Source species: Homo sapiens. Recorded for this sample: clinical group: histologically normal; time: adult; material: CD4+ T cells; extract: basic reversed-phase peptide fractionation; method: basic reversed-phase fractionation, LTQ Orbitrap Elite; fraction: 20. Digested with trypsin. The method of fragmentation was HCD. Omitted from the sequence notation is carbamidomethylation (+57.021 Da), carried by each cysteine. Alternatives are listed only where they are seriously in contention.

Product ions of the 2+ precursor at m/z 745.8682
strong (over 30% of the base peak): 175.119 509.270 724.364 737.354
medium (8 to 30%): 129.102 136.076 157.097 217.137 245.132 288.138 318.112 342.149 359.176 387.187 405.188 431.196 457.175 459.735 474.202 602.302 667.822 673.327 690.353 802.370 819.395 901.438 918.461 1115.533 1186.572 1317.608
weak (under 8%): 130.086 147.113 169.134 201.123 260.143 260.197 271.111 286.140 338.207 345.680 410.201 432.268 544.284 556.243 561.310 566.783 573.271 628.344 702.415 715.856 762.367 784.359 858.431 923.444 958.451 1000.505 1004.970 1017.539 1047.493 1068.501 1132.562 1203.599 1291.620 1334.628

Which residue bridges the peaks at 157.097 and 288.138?
The spacing of 131.041 matches methionine (M), whose residue mass is 131.040.

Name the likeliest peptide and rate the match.
#1 (+43.01)-LMADVVEEETRR (99%)

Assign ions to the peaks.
{"175.119": "y1", "432.268": "y3", "561.310": "y4", "690.353": "y5", "819.395": "y6", "410.201": "y6++", "918.461": "y7", "459.735": "y7++", "1017.539": "y8", "509.270": "y8++", "1132.562": "y9", "566.783": "y9++", "1203.599": "y10", "602.302": "y10++", "1334.628": "y11", "667.822": "y11++", "157.097": "b1", "288.138": "b2", "359.176": "b3", "474.202": "b4", "573.271": "b5", "544.284": "y4-NH3", "673.327": "y5-NH3", "802.370": "y6-NH3", "901.438": "y7-NH3", "1000.505": "y8-NH3", "1115.533": "y9-NH3", "1186.572": "y10-NH3", "1317.608": "y11-NH3", "129.102": "a1", "260.143": "a2", "737.354": "p-NH3++", "286.140": "int ADV", "318.112": "int MAD"}

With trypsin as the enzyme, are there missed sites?
1 skipped, after R11.

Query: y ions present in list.
y1, y3, y4, y5, y6, y7, y8, y9, y10 and y11.

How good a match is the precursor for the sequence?
Theoretical m/z 745.8670; mass error +1.6 ppm.

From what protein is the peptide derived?
mRNA-decapping enzyme 1A (DCP1A, Q9NPI6), residues 121 to 132.